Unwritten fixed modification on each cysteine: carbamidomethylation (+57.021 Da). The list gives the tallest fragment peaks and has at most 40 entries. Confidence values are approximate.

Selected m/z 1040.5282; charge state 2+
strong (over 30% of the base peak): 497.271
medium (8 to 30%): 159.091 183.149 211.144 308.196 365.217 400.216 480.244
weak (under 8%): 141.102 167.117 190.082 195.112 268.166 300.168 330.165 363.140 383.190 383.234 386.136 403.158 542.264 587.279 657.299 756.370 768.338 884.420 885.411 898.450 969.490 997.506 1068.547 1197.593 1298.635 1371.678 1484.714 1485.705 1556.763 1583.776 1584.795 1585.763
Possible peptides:
1) WTDLALQYLHENVPPIGN - 0.90
Modified residues: none | Calculated monoisotopic mass: 2079.0425 Da | Matched intensity: 76% | Backbone bonds with an ion: 6 of 17 | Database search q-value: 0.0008 | Observed mass: 2079.042 Da | Order not shown by the fragments: W1-D3, L4-A5, L6-N12, P15-I16, G17-N18
Marked peaks: 190.082 (y(2)), 400.216 (y(4)), 497.271 (y(5)), 403.158 (b(3)), 587.279 (b(5)), 1484.714 (b(12)), 1583.776 (b(13)), 383.190 (y(4)-NH3), 480.244 (y(5)-NH3), 167.117 (internal-PP-CO), 183.149 (internal-PI-CO), 195.112 (internal-PP), 211.144 (internal-PI), 268.166 (internal-PIG), 308.196 (internal-PPI), 330.165 (internal-TDL), 365.217 (internal-PPIG), 159.091 (imm W), 1485.705 (b(12) 13C)

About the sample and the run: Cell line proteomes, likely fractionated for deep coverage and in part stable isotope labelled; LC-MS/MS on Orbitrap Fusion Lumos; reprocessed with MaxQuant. The proteins underwent trypsin digestion. Instrument used: Orbitrap Fusion Lumos.